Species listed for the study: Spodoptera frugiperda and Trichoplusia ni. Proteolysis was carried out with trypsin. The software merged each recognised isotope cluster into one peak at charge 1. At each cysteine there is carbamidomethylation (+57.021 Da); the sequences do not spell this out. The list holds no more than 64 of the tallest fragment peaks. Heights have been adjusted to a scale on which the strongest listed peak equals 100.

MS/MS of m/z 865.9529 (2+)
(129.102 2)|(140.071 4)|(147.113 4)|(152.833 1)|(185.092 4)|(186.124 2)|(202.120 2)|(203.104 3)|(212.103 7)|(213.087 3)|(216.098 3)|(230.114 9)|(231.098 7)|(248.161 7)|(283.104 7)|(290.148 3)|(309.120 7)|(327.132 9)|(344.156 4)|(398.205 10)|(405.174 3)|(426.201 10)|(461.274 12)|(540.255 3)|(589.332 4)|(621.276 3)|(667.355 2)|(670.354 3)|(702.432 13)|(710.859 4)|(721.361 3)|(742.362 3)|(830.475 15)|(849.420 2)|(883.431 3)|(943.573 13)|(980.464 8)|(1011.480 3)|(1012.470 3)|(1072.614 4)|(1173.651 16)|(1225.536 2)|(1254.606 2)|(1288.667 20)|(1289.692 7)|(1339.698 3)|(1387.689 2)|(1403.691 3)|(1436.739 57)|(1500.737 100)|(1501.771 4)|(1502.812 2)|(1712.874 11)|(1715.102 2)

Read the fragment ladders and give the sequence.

Since the precursor at m/z 865.9529 has charge 2+, its neutral mass is 1729.891 Da.

y ladder (C-terminus first), start = water + proton (19.018):
y1 147.113: +128.095 = K
y2 248.161: +101.048 = T
y4 461.274: +213.113 = a gap, perhaps G + R, or N + V
y5 589.332: +128.058 = Q
y7 830.475: +241.143 = a gap, perhaps L/I + Q
y8 943.573: +113.098 = L/I
y9 1072.614: +129.041 = E
y10 1173.651: +101.037 = T
y11 1288.667: +115.016 = D
y13 1501.771: +213.104 = a gap, perhaps G + R, or N + V
Mass difference, last y ion to MH+: 229.13 = a gap, perhaps K + T

b fragments, read from the N-terminus, starting with one proton (1.007):
b2 230.114: +229.107 = a gap, perhaps Q + T
b3 344.156: +114.042 = N

b 344.156 plus y 1288.667 differs from the neutral mass plus two protons by 99.08 = V

Putting the steps together: (229.107 Da)NVDTEL(241.143 Da)Q(213.113 Da)TK. This is not a full sequence. L = Leu or Ile.

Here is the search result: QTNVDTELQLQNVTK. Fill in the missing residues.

QT weighs 229.106, for the gap of 229.107.
QL weighs 241.143, for the gap of 241.143.
NV weighs 213.111, for the gap of 213.113.
The peptide's calculated mass is 1729.885 Da.

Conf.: 0.99
Annotation:
ion	m/z
y1 +K	147.113
y2 +T	248.161
y4 +NV	461.274
y5 +Q	589.332
y7 +QL	830.475
y8 +L	943.573
y9 +E	1072.614
y10 +T	1173.651
y11 +D	1288.667
y13 +NV	1501.771
b2 +QT	230.114
b3 +N	344.156
y1-H2O	129.102
b2-H2O	212.103
b2-NH3	213.087
b3-NH3	327.132
b4-NH3	426.201
b9-H2O	1011.480
b9-NH3	1012.470
a2	202.120